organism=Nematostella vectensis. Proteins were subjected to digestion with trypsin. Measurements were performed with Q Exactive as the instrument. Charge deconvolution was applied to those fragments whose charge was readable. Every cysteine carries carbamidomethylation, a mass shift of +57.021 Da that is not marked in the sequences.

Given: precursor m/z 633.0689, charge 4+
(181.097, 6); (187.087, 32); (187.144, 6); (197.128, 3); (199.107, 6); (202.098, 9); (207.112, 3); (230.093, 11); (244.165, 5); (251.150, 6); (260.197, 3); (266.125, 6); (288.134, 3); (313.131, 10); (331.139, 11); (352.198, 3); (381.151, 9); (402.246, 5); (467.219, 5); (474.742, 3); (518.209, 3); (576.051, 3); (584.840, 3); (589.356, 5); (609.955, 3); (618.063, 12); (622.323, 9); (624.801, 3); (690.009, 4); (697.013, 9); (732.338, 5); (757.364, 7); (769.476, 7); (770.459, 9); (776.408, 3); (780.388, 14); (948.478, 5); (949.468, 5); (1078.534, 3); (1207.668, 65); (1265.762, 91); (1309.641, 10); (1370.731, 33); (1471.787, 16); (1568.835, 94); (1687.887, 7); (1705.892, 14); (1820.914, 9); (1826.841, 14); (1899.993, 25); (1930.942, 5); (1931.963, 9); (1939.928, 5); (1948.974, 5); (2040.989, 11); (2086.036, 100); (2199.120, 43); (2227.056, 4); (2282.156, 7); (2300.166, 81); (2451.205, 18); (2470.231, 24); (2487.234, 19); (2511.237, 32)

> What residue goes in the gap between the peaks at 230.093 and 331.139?
The observed gap, 101.046, agrees with the residue mass of threonine (T), 101.048.

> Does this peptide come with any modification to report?
Yes, specifically carbamylation on the N-terminus.

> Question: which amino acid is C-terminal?
Lysine (K)

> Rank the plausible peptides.
1. [Carbamyl]-WTIHQDHPTYPGHARPFANIK (confidence 85%)
2. none of these (confidence 15%)

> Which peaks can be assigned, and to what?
{"181.097": "PT-18 internal", "199.107": "PT internal", "202.098": "a1", "230.093": "b1", "251.150": "IH internal", "260.197": "y2", "266.125": "HQ internal", "313.131": "b2-18", "331.139": "b2", "352.198": "TIH internal", "381.151": "HQD internal", "518.209": "HQDH internal", "757.364": "b19^3+", "776.408": "y14-17^2+", "1207.668": "y11", "1370.731": "y12", "1471.787": "y13", "1568.835": "y14", "1687.887": "y15-18", "1705.892": "y15", "1820.914": "y16", "1931.963": "y17-17", "1948.974": "y17", "2086.036": "y18", "2199.120": "y19", "2282.156": "y20-18", "2300.166": "y20"}

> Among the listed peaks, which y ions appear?
y2, y11, y12, y13, y14, y15, y16, y17, y18, y19 and y20.

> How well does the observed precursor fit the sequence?
Computed m/z 633.0688, giving +0.1 ppm error.

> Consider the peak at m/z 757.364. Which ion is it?
The signal at m/z 757.364 corresponds to b19^3+, namely the first 19 residues (WTIHQDHPTYPGHARPFAN), charge 3+.